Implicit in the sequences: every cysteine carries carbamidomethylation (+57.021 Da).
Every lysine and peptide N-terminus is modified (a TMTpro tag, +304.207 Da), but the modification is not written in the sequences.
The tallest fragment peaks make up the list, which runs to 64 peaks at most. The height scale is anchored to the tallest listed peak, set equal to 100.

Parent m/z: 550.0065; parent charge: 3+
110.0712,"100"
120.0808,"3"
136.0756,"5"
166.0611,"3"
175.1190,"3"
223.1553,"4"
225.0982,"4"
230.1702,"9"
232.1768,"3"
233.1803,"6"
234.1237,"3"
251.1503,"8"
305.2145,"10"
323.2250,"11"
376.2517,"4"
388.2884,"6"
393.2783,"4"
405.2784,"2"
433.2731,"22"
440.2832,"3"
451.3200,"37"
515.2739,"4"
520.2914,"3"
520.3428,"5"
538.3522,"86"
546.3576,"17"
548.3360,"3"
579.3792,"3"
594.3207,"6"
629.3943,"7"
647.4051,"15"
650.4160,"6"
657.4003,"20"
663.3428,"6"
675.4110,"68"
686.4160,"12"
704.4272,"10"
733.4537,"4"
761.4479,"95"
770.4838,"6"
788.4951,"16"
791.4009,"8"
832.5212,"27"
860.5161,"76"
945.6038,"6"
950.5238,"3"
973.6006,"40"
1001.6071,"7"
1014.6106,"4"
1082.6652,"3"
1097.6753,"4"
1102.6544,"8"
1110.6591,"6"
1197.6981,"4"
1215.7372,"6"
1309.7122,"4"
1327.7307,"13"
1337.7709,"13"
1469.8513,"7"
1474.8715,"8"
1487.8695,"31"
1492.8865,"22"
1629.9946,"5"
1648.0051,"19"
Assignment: QLTGGVLHSK, 99%
Mods: only the fixed ones
Chemical formula: C61[13C]14H128N16[15N]4O20
Precursor error: +0.7 ppm
Explained intensity: 78%
Backbone bonds with an ion: 9 of 9
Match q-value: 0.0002
Protein: spleen exonuclease (Pld4, A6KBW2)
Precursor neutral mass: 1646.998 Da
Residues whose order the peaks leave open: none
Explained peaks: 110.0712 imm. H, 761.4479 b(5), 538.3522 y(2), 860.5161 b(6), 675.4110 y(3), 973.6006 b(7), 451.3200 y(1), 832.5212 a(6), 433.2731 b(1), 657.4003 y(3)-H2O, 1648.0051 parent, 546.3576 b(2), 788.4951 y(4), 647.4051 b(3), 686.4160 b(4)-H2O, 704.4272 b(4), 305.2145 cleaved tag, 251.1503 int. LH, 1102.6544 y(8), 1001.6071 y(7), 629.3943 b(3)-H2O, 1215.7372 y(9), 770.4838 y(4)-H2O, 945.6038 a(7), 1110.6591 b(8), 520.3428 y(2)-H2O, 225.0982 int. HS, 733.4537 a(5), 223.1553 int. LH-CO, 1197.6981 b(9), 1082.6652 a(8), 405.2784 a(1)

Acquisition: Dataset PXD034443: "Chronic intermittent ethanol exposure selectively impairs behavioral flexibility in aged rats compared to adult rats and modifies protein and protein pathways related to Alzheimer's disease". The sample under study is from Rattus norvegicus. The protease here was trypsin. The instrument used was Q Exactive HF.